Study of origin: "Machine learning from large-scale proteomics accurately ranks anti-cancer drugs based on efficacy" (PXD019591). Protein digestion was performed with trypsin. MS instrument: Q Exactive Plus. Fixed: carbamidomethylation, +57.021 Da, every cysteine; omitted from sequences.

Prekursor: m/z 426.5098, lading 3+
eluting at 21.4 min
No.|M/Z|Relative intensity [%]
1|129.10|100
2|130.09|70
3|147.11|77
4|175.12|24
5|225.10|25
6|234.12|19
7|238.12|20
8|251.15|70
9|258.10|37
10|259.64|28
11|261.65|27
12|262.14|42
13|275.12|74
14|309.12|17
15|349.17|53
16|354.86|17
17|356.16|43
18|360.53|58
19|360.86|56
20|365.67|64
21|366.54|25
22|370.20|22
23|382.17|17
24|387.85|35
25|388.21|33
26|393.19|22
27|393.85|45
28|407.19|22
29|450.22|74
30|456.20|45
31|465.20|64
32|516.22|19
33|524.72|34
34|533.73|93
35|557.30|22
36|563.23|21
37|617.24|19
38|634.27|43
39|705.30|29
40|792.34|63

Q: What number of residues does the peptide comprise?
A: Residues: 11.

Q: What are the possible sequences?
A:
1. LHHSAS(+79.97)DTSDK | very high

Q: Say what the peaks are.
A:
ion	m/z
y1-H2O+	129.10
y1-NH3+	130.09
y1+	147.11
int HS	225.10
b4++	238.12
b2+	251.15
y2+	262.14
int HH	275.12
y3+	349.17
b7-H3PO4++	365.67
b3-H2O+	370.20
prec-H3PO4+++	393.85
y4+	450.22
y9-H3PO4++	465.20
y10-H3PO4++	533.73
y6-H3PO4+	634.27
y7-H3PO4+	705.30
y8-H3PO4+	792.34

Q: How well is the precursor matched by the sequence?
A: The error is -0.7 ppm, given a calculated m/z of 426.5101.

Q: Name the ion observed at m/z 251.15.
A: For m/z 251.15, the assignment is b2+: the first 2 residues (LH), charge 1+.

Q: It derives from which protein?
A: Rho GTPase-activating protein 15 (ARHGAP15, Q53QZ3), residues 238 to 248.